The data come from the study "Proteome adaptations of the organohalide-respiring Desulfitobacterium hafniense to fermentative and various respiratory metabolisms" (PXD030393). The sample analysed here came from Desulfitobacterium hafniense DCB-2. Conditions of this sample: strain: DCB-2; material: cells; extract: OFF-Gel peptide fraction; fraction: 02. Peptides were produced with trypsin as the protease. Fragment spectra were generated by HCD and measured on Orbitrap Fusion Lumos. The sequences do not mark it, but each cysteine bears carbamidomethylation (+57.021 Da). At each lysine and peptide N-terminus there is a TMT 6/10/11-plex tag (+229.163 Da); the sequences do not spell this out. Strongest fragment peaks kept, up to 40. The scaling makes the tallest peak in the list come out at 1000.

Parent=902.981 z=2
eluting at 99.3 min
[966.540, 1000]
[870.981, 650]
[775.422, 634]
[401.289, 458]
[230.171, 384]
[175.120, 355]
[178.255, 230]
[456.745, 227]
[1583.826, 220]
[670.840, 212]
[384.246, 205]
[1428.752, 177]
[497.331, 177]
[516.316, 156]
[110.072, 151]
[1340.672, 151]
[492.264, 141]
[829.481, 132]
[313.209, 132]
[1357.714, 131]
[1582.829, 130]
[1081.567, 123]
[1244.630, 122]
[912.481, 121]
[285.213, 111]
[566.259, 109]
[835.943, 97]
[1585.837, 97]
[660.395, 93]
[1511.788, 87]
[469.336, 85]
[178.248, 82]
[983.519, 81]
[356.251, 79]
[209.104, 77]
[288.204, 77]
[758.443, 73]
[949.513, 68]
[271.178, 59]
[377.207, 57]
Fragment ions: 966.540 y8 | 870.981 p-CH4SO++ | 775.422 b5-CH4SO | 401.289 y3 | 230.171 intact tag | 175.120 y1 | 384.246 b2-CH4SO | 1428.752 y12 | 497.331 b3-CH4SO | 516.316 y4 | 110.072 imm(H) | 1340.672 b10-CH4SO | 829.481 y7 | 1357.714 y11 | 1081.567 y9 | 1244.630 y10 | 912.481 b6-CH4SO | 660.395 b4-CH4SO | 983.519 b7-CH4SO | 209.104 internal HA | 288.204 y2 | 758.443 y6 | 949.513 y8-NH3 | 271.178 y2-NH3 | 377.207 b1
Candidates:
#1 M[Oxidation]ALYDHALEDILR (secure)
Modifications: oxidation on M1; Matched intensity: 74%; Cleavages seen: 11 of 12; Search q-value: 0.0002; Source protein: Oligopeptidase F (Dhaf_3050, B8G012); Residues: 135-147; Species: Desulfitobacterium hafniense; Measured neutral mass: 1803.947 Da; Residues whose order the peaks leave open: L8-E9